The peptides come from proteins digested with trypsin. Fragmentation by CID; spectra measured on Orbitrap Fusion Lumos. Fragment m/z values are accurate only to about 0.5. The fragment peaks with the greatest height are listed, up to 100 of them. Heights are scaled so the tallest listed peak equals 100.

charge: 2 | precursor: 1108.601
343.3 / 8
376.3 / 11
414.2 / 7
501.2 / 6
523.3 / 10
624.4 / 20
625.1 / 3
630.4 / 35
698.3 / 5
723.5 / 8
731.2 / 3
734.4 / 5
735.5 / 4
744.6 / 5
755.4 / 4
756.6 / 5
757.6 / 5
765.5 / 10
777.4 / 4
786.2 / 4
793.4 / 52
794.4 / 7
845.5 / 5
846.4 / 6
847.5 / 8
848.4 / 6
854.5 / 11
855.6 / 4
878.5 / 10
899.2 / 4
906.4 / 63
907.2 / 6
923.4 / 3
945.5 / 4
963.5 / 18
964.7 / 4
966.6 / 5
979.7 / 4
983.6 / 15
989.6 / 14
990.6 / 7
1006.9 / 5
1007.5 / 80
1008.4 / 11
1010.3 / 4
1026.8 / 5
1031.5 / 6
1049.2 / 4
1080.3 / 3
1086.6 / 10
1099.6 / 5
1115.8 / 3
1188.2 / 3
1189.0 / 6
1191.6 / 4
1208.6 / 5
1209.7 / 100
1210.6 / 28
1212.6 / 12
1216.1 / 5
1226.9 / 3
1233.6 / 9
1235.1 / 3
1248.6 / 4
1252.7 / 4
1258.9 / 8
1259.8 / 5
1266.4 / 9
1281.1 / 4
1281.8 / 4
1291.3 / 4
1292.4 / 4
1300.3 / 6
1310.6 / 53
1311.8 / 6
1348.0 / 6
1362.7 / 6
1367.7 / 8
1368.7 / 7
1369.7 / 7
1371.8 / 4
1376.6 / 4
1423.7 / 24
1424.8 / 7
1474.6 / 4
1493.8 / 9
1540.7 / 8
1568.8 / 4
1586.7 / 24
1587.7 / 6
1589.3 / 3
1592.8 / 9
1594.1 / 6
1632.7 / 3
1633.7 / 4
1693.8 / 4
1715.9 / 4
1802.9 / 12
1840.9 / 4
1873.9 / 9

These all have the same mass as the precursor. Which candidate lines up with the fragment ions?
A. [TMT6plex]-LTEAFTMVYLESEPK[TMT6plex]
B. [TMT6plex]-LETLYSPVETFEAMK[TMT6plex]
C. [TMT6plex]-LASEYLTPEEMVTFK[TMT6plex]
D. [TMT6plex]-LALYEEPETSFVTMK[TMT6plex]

C fits best. Ion matches (b and y): 4 for A, 9 for B, 26 for C and 9 for D.

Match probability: 99%
Explained peaks:
b1 343.3
y1 376.3
b2 414.2
b3 501.2
y2 523.3
y3 624.4
b4 630.4
y4 723.5
a5 765.5
b5 793.4
b5 isotope 794.4
y5 854.5
y5 isotope 855.6
a6 878.5
b6 906.4
b6 isotope 907.2
y6 983.6
b7-H2O 989.6
b7-H2O isotope 990.6
b7 1007.5
b7 isotope 1008.4
b8-H2O 1086.6
parent-H2O++ 1099.6
y8-H2O 1191.6
y8 1209.7
y8 isotope 1210.6
b9 1233.6
y9 1310.6
y9 isotope 1311.8
b10 1362.7
y10 1423.7
y10 isotope 1424.8
b11 1493.8
y11-H2O 1568.8
y11 1586.7
y11 isotope 1587.7
b12 1592.8
b13 1693.8
y12 1715.9
y13 1802.9
b14 1840.9
y14 1873.9